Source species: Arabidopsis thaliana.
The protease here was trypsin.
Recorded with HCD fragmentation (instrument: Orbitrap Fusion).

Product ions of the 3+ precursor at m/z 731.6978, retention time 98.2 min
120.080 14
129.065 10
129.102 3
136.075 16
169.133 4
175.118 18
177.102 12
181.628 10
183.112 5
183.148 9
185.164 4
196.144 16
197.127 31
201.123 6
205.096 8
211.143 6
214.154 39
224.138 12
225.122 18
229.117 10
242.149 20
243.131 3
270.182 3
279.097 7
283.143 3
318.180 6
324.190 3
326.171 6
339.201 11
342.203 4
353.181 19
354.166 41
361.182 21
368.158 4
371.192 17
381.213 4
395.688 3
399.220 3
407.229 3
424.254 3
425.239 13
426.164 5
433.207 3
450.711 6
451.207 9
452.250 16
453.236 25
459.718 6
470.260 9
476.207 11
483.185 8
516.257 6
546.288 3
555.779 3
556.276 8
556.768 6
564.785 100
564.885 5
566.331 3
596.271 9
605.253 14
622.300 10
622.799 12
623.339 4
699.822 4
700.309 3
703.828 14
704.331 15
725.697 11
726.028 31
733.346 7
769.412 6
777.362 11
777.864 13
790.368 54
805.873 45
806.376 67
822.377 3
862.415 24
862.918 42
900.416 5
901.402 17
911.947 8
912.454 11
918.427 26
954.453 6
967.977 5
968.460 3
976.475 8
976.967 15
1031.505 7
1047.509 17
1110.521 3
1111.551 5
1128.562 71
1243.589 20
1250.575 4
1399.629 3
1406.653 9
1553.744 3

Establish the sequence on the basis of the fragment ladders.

For precursor m/z 731.6978 and charge 3+: neutral mass 2192.072 Da.

y-ion series, C-terminus onward, starting at 19.018 (water plus a proton):
y1 175.118: +156.100 = R
y ion 361.182: +186.064 = a gap that may be W, or A + D, or E + G (this step gives no order)
y ion 476.207: +115.025 = D
y ion 605.253: +129.046 = E
y ion 733.346: +128.093 = K
y ion 790.368: +57.022 = G
y ion 918.427: +128.059 = Q
y ion 1031.505: +113.078 = L/I
y ion 1128.562: +97.057 = P
y ion 1243.589: +115.027 = D
y ion 1406.653: +163.064 = Y
Gap from the last y ion to MH+: 786.43 = residues left unassigned

b series, read from the N-terminus, beginning at a proton (1.007):
b2 242.149: +241.142 = a gap that may be L/I + Q (this step gives no order)
b3 371.192: +129.043 = E
b4 470.260: +99.068 = V

Across the two ladders, b 470.260 to the complement of y 1406.653: 317.17 = residues left unassigned

Partial sequence: <gap 241.142>EV<gap 317.17>YDPLQGKED<gap 186.064>R. I and L are not distinguished.

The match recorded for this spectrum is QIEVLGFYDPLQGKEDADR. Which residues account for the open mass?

The gap of 241.142 is QI, calculated 241.143.
The gap of 317.17 is LGF, calculated 317.174.
The gap of 186.064 is AD, calculated 186.064.
Calculated mass 2192.075 Da; observed 2192.072 Da.

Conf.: 99%
Fragment assignments: 120.080 Imm-F, 136.075 Imm-Y, 175.118 y1, 177.102 internal GF-CO, 183.148 internal PL-CO, 201.123 internal EV-CO, 205.096 internal GF, 211.143 internal PL, 214.154 a2, 224.138 b2-H2O, 225.122 b2-NH3, 229.117 internal EV, 242.149 b2, 243.131 internal IE, 270.182 internal VLG, 279.097 internal YD, 318.180 internal LGF, 324.190 internal IEV-H2O, 326.171 internal DPL, 339.201 internal PLQ, 342.203 internal IEV, 353.181 b3-H2O, 354.166 b3-NH3, 361.182 y3, 368.158 internal GFY, 371.192 b3, 395.688 y7(2+), 399.220 internal EVLG, 426.164 internal FYD, 450.711 y8-H2O(2+), 451.207 y8-NH3(2+), 452.250 b4-H2O, 453.236 b4-NH3, 459.718 y8(2+), 470.260 b4, 476.207 y4, 483.185 internal GFYD, 516.257 y9(2+), 555.779 y10-H2O(2+), 556.276 y10-NH3(2+), 564.785 y10(2+), 605.253 y5, 622.300 y11(2+), 622.799 y11(2+)+i, 623.339 b6-NH3, 703.828 y12(2+), 704.331 y12(2+)+i, 725.697 prec-H2O(3+), 726.028 prec-NH3(3+), 733.346 y6, 777.362 y13(2+), 777.864 y13(2+)+i, 790.368 y7, 805.873 y14(2+), 806.376 y14(2+)+i, 862.415 y15(2+), 862.918 y15(2+)+i, 900.416 y8-H2O, 901.402 y8-NH3, 911.947 y16(2+), 912.454 y16(2+)+i, 918.427 y8, 976.475 y17(2+), 1031.505 y9, 1047.509 b9-H2O, 1128.562 y10, 1243.589 y11, 1406.653 y12